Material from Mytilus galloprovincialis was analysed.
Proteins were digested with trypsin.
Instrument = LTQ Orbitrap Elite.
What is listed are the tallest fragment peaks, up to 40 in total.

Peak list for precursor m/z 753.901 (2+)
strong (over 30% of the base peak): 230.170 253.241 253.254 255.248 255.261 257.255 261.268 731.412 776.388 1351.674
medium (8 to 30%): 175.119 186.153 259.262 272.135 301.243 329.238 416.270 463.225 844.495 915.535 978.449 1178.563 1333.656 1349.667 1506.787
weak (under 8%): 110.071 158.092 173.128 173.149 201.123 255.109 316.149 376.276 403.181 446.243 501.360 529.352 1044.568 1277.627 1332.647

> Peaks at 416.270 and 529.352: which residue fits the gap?
It works out to 113.082, which fits leucine or isoleucine (L/I) (residue mass 113.084).

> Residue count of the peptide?
Length: 12 residues.

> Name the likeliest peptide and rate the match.
1. [TMT6plex]-VSISDLAESSNR (high)

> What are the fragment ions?
158.092 -> y1-NH3; 175.119 -> y1; 230.170 -> intact tag; 272.135 -> y2-NH3; 301.243 -> a1; 316.149 -> int ISD; 329.238 -> b1; 403.181 -> int SISD; 416.270 -> b2; 463.225 -> y4; 501.360 -> a3; 529.352 -> b3; 731.412 -> b5; 776.388 -> y7; 844.495 -> b6; 915.535 -> b7; 978.449 -> y9; 1044.568 -> b8; 1178.563 -> y11; 1506.787 -> prec

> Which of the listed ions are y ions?
y1, y4, y7, y9 and y11.

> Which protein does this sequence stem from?
DDRGK domain-containing protein 1 (MGAL_10B011146, A0A8B6H208), residues 269 to 280.

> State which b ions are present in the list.
b1, b2, b3, b5, b6, b7 and b8.